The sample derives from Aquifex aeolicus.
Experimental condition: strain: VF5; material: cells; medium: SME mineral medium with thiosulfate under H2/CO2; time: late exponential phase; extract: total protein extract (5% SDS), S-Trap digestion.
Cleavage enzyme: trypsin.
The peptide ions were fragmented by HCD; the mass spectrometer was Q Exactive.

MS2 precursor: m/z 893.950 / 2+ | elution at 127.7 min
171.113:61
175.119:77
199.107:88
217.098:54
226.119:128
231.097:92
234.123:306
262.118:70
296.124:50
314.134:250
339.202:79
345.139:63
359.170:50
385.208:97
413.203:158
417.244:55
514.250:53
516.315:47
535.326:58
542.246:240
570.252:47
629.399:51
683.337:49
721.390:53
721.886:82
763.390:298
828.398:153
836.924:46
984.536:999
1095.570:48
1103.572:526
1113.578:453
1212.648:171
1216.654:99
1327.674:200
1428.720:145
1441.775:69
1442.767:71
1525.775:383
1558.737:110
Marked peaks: y1 +R (175.119) | y3 +IE (417.244) | y4 +V (516.315) | y5 +I (629.399) | y8 +PEE (984.536) | y9 +E (1113.578) | y10 +V (1212.648) | y11 +D (1327.674) | y12 +T (1428.720) | y13 +P (1525.775) | y13++ (763.390) | y14++ +F (836.924) | b2 +NF (262.118) | b3 +P (359.170) | y9-H2O (1095.570) | a2 (234.123) | internal PT-CO (171.113) | internal PT (199.107) | internal PTD-H2O (296.124) | internal PTD (314.134) | internal PTDV (413.203) | internal PTDVE (542.246)
Peptide matches:
  NFPTDVEPEEIVIER [secure, 99%]
Chemical formula: C79H123N19O28 | Calculated monoisotopic mass: 1785.8785 Da | Explained intensity: 69% | Precursor neutral mass: 1785.885 Da
Likely co-fragmented peptide: TENPQLPNELDFQLK, charge 2, m/z 893.46; its peaks: b2 (231.097) | b3 (345.139) | y4 (535.326) | b5 (570.252) | b6 (683.337) | y9 (1103.572) | y10 (1216.654) | y12 (1441.775)